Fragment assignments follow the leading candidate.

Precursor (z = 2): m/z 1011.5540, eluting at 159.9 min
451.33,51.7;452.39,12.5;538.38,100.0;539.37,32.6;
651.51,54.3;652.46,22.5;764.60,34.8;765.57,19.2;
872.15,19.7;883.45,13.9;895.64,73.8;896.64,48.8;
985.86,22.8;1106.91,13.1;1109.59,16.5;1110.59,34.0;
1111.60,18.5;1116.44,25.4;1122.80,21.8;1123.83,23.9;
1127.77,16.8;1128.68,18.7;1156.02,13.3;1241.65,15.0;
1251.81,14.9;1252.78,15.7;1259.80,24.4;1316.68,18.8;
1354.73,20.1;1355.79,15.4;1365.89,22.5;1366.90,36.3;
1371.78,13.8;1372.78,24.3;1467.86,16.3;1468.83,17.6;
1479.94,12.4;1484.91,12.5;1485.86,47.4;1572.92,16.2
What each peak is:
* 451.33 = y(1) +K(tmtpro)
* 538.38 = y(2) +S
* 651.51 = y(3) +L
* 764.60 = y(4) +L
* 895.64 = y(5) +M
* 1122.80 = y(7) +NI
* 1251.81 = y(8) +E
* 1365.89 = y(9) +N
* 1371.78 = b(11)
* 1484.91 = b(12) +L
* 883.45 = b(7)-NH3
* 1109.59 = b(9)-H2O
* 1110.59 = b(9)-NH3
* 1241.65 = b(10)-NH3
* 1354.73 = b(11)-NH3
* 1467.86 = b(12)-NH3
* 452.39 = y(1)+i
* 539.37 = y(2)+i
* 652.46 = y(3)+i
* 765.57 = y(4)+i
* 896.64 = y(5)+i
* 1111.60 = b(9)-NH3+i
* 1355.79 = b(11)-NH3+i
* 1468.83 = b(12)-NH3+i
Sequence: EWDLLNENIMLLSK(tmtpro)
ID confidence: 99%
Alternative assignments: none in contention
Modified residues: a TMTpro tag on K14
Chemical formula: C85[13C]7H149N19[15N]2O27S
Calculated mass: 2021.0828 Da
Intensity explained: 67%
Cleavages seen: 8 of 13
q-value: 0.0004
Taxon: Homo sapiens
Observed mass: 2021.093 Da
Residues whose order the peaks leave open: E1-L5, N8-I9

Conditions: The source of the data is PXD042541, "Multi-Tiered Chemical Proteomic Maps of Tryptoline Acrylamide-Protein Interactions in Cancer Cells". Taxon: Homo sapiens. Recorded for this sample: strain: Ramos; material: cells. enzyme=trypsin. MS/MS fragmentation: CID. Low-resolution MS/MS; allow 0.5 m/z on fragment masses.